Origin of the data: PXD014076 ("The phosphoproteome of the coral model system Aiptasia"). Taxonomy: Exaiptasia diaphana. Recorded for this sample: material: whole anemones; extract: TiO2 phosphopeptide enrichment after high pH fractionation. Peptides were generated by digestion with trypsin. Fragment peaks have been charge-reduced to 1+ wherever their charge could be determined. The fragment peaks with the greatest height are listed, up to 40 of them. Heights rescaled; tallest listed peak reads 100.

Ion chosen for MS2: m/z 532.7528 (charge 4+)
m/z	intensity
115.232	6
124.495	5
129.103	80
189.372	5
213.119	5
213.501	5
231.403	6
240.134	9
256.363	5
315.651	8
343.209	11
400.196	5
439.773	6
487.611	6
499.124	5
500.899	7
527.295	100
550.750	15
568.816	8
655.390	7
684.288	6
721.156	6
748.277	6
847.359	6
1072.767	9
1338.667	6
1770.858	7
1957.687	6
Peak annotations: y5+ = 527.30, y3+ = 343.21, b2-NH3+ = 240.13, y6+ = 655.39
Candidate peptides:
* KQQEEQDQSNEEKPSPAR | 60%
* none of these | 40%